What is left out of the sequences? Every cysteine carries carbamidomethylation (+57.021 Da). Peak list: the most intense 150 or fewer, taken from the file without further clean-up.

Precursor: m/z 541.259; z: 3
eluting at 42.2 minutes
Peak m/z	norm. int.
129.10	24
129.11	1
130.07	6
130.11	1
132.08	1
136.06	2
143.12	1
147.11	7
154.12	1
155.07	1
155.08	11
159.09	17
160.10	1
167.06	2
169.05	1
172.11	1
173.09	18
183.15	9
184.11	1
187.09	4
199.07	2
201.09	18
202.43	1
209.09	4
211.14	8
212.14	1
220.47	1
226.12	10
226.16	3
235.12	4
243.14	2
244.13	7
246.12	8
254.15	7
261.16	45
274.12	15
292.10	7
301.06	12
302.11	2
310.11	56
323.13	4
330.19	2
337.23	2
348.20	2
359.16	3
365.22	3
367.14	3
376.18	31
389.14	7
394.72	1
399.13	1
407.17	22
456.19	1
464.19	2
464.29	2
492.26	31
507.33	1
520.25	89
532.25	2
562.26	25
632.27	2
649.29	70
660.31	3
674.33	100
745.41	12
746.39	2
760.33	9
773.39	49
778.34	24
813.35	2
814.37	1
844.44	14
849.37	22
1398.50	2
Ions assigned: y1 at 147.11, y2 at 261.16, y3 at 376.18, y4 at 562.26, y5 at 649.29, y6 at 778.34, y7 at 849.37, b3 at 310.11, b4 at 407.17, b5 at 520.25, b7 at 674.33, b8 at 773.39, b9 at 844.44, y1-H2O at 129.10, y2-H2O at 243.14, y2-NH3 at 244.13, y3-NH3 at 359.16, y6-H2O at 760.33, b3-H2O at 292.10, a5 at 492.26, internal PG at 155.08, internal AE-CO at 173.09, internal PI-CO at 183.15, internal AE at 201.09, internal PI at 211.14, internal HP at 235.12, internal SW-CO at 246.12, internal PGV at 254.15, internal SW at 274.12, internal WD at 302.11, internal HPI at 348.20, internal PIPG at 365.22, internal SWD at 389.14, imm W at 159.09, y1-H2O iso1 at 130.11, imm W iso1 at 160.10
Peptide call: DGHPIPGVAESWDNK, 0.99
PTMs: none; Calculated mass: 1620.7532 Da; Share of listed intensity explained: 88%; Cleavages seen: 11 of 14; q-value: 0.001; Precursor neutral mass: 1620.755 Da; Stretches of unproven order: D1-H3, P6-G7

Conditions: Protease: trypsin.